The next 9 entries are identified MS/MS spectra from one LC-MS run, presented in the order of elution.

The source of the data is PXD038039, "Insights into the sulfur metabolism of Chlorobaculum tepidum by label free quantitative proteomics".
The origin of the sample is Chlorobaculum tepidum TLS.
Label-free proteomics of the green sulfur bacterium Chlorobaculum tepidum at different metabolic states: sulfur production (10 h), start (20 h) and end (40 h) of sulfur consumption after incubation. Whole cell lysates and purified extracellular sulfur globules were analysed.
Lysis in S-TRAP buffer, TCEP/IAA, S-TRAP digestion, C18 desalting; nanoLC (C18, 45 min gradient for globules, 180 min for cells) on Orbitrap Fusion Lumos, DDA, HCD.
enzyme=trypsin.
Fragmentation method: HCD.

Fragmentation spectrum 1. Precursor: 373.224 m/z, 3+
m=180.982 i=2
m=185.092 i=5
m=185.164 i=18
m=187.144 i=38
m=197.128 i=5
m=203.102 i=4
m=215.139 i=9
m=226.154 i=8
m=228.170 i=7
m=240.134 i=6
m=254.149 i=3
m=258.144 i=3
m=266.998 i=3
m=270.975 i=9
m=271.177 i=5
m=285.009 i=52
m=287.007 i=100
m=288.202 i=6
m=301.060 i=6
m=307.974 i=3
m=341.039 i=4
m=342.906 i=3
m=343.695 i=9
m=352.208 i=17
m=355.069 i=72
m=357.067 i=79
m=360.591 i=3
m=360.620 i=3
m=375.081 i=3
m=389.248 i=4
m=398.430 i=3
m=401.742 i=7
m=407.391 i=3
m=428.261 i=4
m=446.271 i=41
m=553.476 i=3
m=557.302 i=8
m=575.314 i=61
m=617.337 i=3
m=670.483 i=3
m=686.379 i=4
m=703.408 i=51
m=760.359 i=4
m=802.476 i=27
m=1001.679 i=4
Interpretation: TTIVKEGTIR, probability 0.99
Explained peaks: 185.092: b2-H2O; 203.102: b2; 271.177: y2-NH3; 288.202: y2; 343.695: y6-NH3++; 352.208: y6++; 389.248: y3; 401.742: y7++; 428.261: y4-H2O; 446.271: y4; 557.302: y5-H2O; 575.314: y5; 686.379: y6-NH3; 703.408: y6; 802.476: y7

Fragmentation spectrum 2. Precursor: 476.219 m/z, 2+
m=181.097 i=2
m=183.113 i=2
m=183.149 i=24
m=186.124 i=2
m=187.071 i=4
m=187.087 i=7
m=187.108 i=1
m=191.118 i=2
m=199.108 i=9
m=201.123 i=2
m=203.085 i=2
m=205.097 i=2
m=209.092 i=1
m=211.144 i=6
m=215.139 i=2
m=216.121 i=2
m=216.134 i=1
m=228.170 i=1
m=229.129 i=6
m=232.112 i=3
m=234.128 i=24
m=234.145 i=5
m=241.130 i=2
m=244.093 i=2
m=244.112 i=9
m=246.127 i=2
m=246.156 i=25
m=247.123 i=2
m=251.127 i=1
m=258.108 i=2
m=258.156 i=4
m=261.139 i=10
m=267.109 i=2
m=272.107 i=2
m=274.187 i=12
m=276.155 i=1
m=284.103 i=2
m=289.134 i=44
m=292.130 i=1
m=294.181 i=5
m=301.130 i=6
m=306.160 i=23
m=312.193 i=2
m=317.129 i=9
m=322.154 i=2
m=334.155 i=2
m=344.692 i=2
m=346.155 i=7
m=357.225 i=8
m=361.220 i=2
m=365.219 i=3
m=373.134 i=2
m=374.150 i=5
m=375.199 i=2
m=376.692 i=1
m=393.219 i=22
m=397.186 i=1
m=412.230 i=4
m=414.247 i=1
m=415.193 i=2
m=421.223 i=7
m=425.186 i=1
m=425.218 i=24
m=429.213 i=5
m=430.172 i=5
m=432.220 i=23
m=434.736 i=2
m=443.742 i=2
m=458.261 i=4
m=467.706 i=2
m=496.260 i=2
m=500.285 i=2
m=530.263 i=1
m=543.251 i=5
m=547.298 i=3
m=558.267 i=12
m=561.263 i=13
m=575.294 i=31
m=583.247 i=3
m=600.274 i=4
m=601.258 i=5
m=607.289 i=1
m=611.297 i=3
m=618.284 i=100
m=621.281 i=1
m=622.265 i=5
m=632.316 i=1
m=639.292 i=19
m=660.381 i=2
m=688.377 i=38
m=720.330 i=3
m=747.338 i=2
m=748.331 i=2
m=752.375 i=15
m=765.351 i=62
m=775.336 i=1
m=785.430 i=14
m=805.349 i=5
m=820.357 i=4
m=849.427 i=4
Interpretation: WFGEGEAR, probability 0.99
Explained peaks: 229.129: y2-NH3; 244.093: int(GEG); 246.156: y2; 258.108: int(GEA); 301.130: y6-NH3++; 306.160: a2; 334.155: b2; 373.134: int(GEGE); 375.199: y3; 415.193: y4-NH3; 432.220: y4; 467.706: parent-NH3++; 543.251: y5-H2O; 561.263: y5; 600.274: y6-H2O; 601.258: y6-NH3; 618.284: y6; 747.338: y7-H2O; 748.331: y7-NH3; 765.351: y7

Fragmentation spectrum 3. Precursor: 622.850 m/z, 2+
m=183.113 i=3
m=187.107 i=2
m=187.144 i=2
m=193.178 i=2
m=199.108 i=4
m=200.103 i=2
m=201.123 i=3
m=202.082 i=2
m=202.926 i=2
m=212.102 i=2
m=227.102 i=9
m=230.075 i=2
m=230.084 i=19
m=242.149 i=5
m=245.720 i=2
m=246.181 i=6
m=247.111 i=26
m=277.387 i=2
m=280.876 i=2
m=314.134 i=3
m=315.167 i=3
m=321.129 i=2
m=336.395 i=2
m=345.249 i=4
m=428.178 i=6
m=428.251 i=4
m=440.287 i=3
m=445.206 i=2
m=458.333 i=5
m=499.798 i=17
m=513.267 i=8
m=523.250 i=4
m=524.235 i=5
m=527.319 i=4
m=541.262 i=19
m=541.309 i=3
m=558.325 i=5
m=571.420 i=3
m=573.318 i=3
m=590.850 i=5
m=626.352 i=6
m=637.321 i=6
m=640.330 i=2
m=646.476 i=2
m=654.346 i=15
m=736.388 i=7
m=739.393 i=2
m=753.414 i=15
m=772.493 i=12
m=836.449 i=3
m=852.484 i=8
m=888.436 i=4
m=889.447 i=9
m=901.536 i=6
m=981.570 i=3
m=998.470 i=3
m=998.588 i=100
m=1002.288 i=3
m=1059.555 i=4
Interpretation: VM[Oxidation]PESNLIVVK, probability 0.99
Explained peaks: 183.113: b2-CH4SO; 199.108: int(PE-CO); 202.082: int(SN); 227.102: int(PE); 246.181: y2; 247.111: b2; 314.134: int(PES); 315.167: int(SNL); 345.249: y3; 428.178: int(PESN); 428.251: int(SNLI); 440.287: int(NLIV); 458.333: y4; 499.798: y9++; 541.262: int(PESNL); 571.420: y5; 573.318: y10++; 590.850: parent-CH4SO++; 654.346: int(PESNLI); 772.493: y7; 836.449: b8-CH4SO; 901.536: y8; 981.570: y9-NH3; 998.588: y9

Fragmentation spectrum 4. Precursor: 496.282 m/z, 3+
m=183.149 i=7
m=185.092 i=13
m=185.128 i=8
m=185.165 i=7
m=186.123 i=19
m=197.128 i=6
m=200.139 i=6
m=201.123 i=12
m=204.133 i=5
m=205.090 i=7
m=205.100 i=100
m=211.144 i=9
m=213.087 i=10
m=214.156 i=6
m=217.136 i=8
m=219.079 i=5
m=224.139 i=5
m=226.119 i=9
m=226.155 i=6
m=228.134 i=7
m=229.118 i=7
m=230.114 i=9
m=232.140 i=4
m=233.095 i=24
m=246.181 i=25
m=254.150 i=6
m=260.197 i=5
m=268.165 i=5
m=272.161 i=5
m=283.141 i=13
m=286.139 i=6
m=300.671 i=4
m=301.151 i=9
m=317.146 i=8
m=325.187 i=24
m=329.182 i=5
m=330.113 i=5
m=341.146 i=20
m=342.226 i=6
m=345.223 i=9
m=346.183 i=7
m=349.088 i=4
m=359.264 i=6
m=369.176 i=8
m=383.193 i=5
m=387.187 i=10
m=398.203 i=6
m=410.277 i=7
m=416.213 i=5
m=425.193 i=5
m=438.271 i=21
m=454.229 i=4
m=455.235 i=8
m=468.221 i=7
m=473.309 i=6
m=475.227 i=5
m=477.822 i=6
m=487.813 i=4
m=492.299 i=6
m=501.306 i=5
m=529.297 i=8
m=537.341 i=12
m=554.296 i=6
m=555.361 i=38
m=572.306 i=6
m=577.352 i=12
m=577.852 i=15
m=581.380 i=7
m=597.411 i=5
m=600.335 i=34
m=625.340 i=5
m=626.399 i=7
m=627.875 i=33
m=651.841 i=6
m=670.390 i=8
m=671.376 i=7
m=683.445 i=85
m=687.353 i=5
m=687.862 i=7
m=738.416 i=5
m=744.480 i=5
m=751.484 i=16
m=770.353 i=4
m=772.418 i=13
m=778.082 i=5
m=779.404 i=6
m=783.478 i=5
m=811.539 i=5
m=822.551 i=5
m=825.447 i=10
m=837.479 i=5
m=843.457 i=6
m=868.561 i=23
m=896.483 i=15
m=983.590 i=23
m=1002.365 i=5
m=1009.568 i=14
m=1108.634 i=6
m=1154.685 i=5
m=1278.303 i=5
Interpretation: TMTGLDGKPLNIVK, probability 0.99
Explained peaks: 205.100: a2; 233.095: b2; 246.181: y2; 254.150: int(TGL-H2O); 272.161: int(TGL); 286.139: int(GLD); 301.151: int(DGK); 325.187: int(PLN); 342.226: y6++; 359.264: y3; 387.187: int(TGLD); 398.203: int(DGKP); 438.271: int(PLNI); 473.309: y4; 492.299: y9++; 537.341: int(PLNIV); 577.352: y11++; 577.852: y11++ 13C; 627.875: y12++; 683.445: y6; 811.539: y7; 868.561: y8; 983.590: y9

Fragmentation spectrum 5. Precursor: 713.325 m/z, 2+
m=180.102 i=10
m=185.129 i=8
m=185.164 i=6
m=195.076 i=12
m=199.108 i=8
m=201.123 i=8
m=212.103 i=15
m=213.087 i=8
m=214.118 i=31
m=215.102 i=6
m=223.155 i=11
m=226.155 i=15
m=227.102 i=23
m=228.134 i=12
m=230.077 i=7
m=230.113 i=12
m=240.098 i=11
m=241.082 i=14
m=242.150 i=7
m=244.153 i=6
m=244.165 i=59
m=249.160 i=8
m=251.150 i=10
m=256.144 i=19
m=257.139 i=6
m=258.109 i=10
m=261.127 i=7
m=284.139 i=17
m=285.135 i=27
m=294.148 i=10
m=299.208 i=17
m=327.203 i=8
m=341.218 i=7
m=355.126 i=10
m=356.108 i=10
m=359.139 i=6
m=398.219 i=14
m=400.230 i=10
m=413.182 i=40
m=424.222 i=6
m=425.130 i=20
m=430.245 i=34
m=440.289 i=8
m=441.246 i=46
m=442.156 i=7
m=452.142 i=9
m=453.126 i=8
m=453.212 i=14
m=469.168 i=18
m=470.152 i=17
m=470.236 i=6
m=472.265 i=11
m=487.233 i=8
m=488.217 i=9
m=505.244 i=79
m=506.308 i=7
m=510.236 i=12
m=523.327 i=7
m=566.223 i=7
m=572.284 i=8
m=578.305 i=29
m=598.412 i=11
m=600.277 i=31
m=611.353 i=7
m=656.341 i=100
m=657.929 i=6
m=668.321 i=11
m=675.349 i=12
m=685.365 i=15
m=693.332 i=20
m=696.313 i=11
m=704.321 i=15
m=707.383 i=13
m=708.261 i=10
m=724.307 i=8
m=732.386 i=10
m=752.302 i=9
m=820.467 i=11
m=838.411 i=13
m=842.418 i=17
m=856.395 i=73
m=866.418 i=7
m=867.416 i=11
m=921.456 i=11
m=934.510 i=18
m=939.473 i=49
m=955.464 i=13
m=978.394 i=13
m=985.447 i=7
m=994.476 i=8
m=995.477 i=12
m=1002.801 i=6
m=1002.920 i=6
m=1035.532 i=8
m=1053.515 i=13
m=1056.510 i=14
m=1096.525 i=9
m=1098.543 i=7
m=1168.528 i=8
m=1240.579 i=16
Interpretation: QEDNPWPEWPK, probability 0.99
Explained peaks: 226.155: y2-H2O; 230.113: a2; 240.098: b2-H2O; 241.082: b2-NH3; 244.165: y2; 258.109: b2; 355.126: b3-H2O; 356.108: b3-NH3; 413.182: int(WPE); 430.245: y3; 469.168: b4-H2O; 470.152: b4-NH3; 470.236: y7++; 510.236: int(PWPE); 566.223: b5-H2O; 656.341: y5; 696.313: int(PWPEW); 704.321: parent-H2O++; 752.302: b6-H2O; 842.418: y6; 921.456: y7-H2O; 939.473: y7; 978.394: b8-H2O; 1053.515: y8
Probably mixed in: VGGLLM[Oxidation]YGIPNM[Oxidation]K (2+), giving 214.118: b3; 294.148: y2; 327.203: b4; 440.289: b5; 505.244: y4; 675.349: y6; 838.411: y7; 985.447: y8

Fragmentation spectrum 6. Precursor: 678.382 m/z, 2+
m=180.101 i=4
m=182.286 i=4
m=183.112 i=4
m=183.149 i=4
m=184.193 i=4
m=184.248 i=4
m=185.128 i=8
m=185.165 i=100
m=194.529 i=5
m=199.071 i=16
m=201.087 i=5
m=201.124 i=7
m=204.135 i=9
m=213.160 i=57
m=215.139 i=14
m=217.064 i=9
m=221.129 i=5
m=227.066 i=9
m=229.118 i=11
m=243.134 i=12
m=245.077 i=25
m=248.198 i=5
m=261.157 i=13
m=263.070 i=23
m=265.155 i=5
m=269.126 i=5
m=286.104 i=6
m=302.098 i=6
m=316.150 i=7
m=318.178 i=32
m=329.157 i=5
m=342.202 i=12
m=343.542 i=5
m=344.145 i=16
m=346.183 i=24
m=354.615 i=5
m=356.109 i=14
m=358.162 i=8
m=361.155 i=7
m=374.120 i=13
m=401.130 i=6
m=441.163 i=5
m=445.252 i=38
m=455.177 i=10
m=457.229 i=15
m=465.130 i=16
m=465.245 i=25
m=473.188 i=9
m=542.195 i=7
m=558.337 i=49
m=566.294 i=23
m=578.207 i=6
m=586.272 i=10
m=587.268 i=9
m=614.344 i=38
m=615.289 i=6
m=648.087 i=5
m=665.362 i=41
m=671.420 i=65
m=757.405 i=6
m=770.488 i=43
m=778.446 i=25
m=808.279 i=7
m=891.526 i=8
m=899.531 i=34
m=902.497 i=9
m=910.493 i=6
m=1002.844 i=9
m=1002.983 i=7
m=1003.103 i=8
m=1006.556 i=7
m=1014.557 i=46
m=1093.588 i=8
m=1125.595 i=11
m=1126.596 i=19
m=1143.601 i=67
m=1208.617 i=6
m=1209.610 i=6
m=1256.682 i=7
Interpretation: VLEDEVLLVNGR, probability 0.99
Explained peaks: 185.165: a2; 201.124: int(EV-CO); 213.160: b2; 215.139: int(LE-CO); 227.066: int(ED-H2O); 229.118: int(EV); 243.134: int(LE); 245.077: int(ED); 329.157: y3-NH3; 342.202: b3; 344.145: int(DEV); 346.183: y3; 356.109: int(EDE-H2O); 358.162: int(LED); 374.120: int(EDE); 445.252: y4; 457.229: b4; 473.188: int(EDEV); 558.337: y5; 586.272: b5; 671.420: y6; 770.488: y7; 899.531: y8; 1014.557: y9; 1125.595: y10-H2O; 1143.601: y10; 1256.682: y11
Probably mixed in: M[Oxidation]DSDLIVTFGGGK (2+), giving 204.135: y2; 261.157: y3; 263.070: b2; 318.178: y4; 465.130: b4; 465.245: y5; 566.294: y6; 665.362: y7; 778.446: y8; 891.526: y9; 1006.556: y10; 1093.588: y11; 1208.617: y12

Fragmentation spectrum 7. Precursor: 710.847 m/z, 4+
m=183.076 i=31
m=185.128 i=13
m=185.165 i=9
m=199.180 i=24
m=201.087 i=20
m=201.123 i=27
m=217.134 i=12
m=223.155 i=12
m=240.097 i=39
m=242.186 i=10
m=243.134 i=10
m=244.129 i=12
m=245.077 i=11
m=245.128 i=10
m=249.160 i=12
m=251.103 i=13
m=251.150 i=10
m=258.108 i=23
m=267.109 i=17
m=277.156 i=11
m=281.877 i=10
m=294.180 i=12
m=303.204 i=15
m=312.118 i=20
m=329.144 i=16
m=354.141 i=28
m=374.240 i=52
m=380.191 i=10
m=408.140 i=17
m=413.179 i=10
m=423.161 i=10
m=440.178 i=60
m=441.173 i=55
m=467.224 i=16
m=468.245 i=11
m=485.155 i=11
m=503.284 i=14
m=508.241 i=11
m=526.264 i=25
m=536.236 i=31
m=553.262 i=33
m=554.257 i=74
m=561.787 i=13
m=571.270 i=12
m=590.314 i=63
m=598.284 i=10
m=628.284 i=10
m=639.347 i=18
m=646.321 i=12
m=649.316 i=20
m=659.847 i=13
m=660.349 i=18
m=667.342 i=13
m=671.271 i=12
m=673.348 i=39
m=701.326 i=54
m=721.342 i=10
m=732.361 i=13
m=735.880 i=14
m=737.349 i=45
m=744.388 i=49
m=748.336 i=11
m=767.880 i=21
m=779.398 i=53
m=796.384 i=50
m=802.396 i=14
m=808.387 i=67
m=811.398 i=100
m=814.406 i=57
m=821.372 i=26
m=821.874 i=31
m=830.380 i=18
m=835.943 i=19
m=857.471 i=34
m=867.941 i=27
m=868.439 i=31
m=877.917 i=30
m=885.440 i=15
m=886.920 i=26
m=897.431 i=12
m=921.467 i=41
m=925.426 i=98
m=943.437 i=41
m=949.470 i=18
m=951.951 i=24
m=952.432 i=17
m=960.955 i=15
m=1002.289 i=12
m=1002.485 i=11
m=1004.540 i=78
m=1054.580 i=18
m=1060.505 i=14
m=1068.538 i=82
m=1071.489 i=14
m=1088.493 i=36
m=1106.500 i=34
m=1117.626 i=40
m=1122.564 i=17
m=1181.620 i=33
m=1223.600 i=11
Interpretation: EAEQLKDEYISSEHLFIAM[Oxidation]SEAGVK, probability 0.99
Explained peaks: 183.076: b2-H2O; 185.128: int(IA); 201.087: b2; 201.123: int(IS); 223.155: int(HL-CO); 240.097: int(EQ-H2O); 242.186: int(LK); 244.129: int(KD); 245.077: int(DE); 249.160: int(YI-CO); 251.150: int(HL); 258.108: int(EQ); 267.109: int(EH); 277.156: int(YI); 303.204: y3; 312.118: b3-H2O; 329.144: int(AEQ); 354.141: int(SEH); 374.240: y4; 380.191: int(EHL); 408.140: int(DEY); 440.178: b4-H2O; 441.173: int(SSEH); 467.224: int(SEHL); 503.284: y5; 526.264: y10-NH3++; 536.236: int(KDEY); 553.262: b5-H2O; 571.270: b5; 590.314: y6; 659.847: y12++; 660.349: y12++ 13C; 673.348: y7-CH4SO; 735.880: y14-CH4SO++; 737.349: y7; 744.388: y8-CH4SO; 767.880: y14++; 779.398: y15-CH4SO++; 796.384: b7-H2O; 802.396: y15-H2O++; 808.387: y8; 811.398: y15++; 821.372: b14-H2O++; 821.874: b14-H2O++ 13C; 830.380: b14++; 835.943: y16-CH4SO++; 857.471: y9-CH4SO; 867.941: y16++; 868.439: y16++ 13C; 877.917: b15-H2O++; 886.920: b15++; 921.467: y9; 925.426: b8-H2O; 943.437: b8; 949.470: y17++; 1004.540: y10-CH4SO; 1068.538: y10; 1088.493: b9-H2O; 1106.500: b9; 1117.626: y11-CH4SO; 1181.620: y11

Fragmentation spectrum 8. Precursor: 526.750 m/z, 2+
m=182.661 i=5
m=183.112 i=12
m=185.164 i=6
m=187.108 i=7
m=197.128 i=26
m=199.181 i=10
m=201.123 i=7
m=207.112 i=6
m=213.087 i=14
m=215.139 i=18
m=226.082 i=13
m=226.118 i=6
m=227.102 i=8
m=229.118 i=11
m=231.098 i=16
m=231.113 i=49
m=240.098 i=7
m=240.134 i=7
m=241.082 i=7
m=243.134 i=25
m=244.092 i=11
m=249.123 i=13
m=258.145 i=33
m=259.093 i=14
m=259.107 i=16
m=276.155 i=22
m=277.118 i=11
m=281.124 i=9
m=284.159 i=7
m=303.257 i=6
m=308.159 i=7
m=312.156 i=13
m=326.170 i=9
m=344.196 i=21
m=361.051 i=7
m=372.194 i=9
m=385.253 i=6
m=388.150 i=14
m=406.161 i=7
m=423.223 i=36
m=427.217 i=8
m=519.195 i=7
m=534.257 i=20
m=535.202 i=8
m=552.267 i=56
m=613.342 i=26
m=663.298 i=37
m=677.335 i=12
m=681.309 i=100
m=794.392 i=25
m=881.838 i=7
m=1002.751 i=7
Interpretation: [Gln->pyro-Glu]-QFIEEFEK, probability 0.99
Explained peaks: 215.139: int(IE-CO); 231.098: int(EE-CO); 231.113: a2; 241.082: int(EE-H2O); 243.134: int(IE); 249.123: int(EF-CO); 258.145: y2-H2O; 259.093: int(EE); 259.107: b2; 276.155: y2; 277.118: int(EF); 344.196: a3; 372.194: b3; 388.150: int(EEF-H2O); 406.161: int(EEF); 423.223: y3; 534.257: y4-H2O; 535.202: int(EEFE); 552.267: y4; 663.298: y5-H2O; 681.309: y5; 794.392: y6

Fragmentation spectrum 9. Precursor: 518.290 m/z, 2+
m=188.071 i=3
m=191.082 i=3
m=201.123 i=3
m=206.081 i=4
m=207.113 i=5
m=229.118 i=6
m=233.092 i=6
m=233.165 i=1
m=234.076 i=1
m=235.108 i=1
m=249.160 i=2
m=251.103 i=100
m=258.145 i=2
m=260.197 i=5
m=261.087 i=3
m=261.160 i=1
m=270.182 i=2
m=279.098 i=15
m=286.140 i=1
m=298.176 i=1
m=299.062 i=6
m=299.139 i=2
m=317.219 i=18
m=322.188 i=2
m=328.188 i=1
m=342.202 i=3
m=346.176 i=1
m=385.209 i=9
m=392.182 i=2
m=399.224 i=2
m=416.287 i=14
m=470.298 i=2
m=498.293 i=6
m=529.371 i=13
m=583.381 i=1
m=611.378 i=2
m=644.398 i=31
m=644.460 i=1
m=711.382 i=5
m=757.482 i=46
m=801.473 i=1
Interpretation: DYLDIVGLK, probability 0.99
Explained peaks: 201.123: int(LD-CO); 229.118: int(LD); 251.103: a2; 260.197: y2; 261.087: b2-H2O; 270.182: int(IVG); 279.098: b2; 317.219: y3; 328.188: int(DIV); 342.202: int(LDI); 385.209: int(DIVG); 392.182: b3; 416.287: y4; 529.371: y5; 644.398: y6; 757.482: y7